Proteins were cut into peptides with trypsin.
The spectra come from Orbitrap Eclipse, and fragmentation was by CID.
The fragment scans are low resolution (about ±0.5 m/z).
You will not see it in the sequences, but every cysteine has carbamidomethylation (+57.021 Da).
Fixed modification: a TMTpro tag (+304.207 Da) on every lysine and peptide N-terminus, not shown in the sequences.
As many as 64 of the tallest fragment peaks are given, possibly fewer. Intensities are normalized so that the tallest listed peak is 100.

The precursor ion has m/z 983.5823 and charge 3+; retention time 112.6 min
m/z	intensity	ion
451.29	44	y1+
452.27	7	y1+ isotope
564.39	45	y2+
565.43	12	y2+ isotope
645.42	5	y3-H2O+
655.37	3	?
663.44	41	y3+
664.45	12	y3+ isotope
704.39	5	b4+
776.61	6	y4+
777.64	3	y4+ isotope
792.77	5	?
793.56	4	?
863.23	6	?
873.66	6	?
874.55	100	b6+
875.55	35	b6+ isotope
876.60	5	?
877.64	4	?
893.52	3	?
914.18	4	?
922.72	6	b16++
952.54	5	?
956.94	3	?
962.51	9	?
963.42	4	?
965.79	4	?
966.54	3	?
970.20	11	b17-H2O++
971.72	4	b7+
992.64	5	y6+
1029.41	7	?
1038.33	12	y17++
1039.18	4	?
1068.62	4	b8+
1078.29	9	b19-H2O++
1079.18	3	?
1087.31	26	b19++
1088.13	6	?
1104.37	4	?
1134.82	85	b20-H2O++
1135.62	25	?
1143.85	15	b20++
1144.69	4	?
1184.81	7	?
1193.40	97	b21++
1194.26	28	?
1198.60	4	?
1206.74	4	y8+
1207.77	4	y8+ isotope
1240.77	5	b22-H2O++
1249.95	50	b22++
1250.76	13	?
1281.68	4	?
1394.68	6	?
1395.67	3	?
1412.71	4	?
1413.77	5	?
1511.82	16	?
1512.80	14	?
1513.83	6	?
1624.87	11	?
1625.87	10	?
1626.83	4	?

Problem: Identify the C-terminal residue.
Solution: Lysine [K].

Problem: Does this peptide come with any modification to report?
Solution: No, nothing to report.

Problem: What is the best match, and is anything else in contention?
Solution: NALTGLPPGLFQASATLDTLVLK - 99%

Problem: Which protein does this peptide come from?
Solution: Leucine-rich alpha-2-glycoprotein (LRG1, P02750), residues 126 to 148.

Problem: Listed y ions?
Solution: y1, y2, y3, y4, y6, y8 and y17.

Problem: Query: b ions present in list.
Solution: b4, b6, b7, b8, b16, b19, b20, b21 and b22.